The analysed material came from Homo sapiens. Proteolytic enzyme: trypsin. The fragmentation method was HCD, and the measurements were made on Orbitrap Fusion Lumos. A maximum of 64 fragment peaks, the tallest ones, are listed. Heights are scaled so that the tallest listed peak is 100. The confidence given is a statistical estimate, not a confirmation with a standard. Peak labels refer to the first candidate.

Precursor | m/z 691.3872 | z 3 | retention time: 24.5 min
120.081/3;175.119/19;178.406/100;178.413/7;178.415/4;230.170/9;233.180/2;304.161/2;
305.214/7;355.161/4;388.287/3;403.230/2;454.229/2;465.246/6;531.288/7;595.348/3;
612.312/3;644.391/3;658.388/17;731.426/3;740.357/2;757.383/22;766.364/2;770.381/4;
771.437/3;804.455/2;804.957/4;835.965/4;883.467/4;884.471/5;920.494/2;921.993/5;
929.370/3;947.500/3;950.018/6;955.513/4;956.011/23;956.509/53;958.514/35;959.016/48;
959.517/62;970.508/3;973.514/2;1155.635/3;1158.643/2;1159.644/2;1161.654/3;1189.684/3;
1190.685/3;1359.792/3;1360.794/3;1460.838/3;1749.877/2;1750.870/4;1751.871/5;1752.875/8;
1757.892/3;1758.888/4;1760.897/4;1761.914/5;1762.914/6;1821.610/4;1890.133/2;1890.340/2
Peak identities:
175.12  y1
304.16  y2
403.23  y3
531.29  y4
757.38  y6
1189.68  y7
595.35  y7 2+
1359.79  y9
1460.84  y10
804.46  y11 2+
465.25  b1
612.31  b2
770.38  b4
883.47  b5
658.39  b6 2+
771.44  b8 2+
740.36  y6-NH3
120.08  immonium F
305.21  whole tag
884.47  b5 isotope
1190.69  y7 isotope
1360.79  y9 isotope
Putative peptide: [TMTpro]-C[Carbamidomethyl]FTGLK[TMTpro]PEQVER [0.99]
PTMs: a TMTpro tag on the N-terminus, carbamidomethylation on C1 and a TMTpro tag on K6
Chemical formula: C79[13C]14H152N20[15N]4O26S
Calculated mass: 2071.1381 Da
Error: +0.8 ppm
Explained intensity: 22%
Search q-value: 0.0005
Protein: Aspartate aminotransferase, mitochondrial (GOT2, P00505)
Location: 382-393
Observed mass: 2071.140 Da
Peptide ends: one end was not made by the enzyme